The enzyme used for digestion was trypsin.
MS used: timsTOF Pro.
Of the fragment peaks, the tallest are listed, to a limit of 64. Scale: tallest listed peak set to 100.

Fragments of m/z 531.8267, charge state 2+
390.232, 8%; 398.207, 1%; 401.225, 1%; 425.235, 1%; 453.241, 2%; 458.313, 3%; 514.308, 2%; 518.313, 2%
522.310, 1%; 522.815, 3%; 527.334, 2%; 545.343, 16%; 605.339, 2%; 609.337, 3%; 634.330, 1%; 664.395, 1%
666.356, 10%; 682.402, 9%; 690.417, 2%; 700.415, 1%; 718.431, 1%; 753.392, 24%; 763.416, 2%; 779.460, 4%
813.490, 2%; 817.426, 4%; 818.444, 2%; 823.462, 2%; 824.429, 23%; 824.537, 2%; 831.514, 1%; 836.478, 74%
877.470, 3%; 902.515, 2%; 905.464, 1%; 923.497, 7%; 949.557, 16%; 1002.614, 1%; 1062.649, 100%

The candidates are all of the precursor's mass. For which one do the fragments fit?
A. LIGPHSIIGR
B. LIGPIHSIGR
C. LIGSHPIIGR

A: LIGPHSIIGR. For the b and y ions, the match counts are 11 for A, 7 for B and 8 for C.

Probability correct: 99%
Identified fragments: 390.23 -> y7^2 | 458.31 -> y4 | 518.31 -> b5 | 522.82 -> precursor-H2O^2 | 527.33 -> y5-H2O | 545.34 -> y5 | 605.34 -> b6 | 664.40 -> y6-H2O | 682.40 -> y6 | 700.42 -> b7-H2O | 718.43 -> b7 | 779.46 -> y7 | 813.49 -> b8-H2O | 831.51 -> b8 | 836.48 -> y8 | 949.56 -> y9 | 1062.65 -> precursor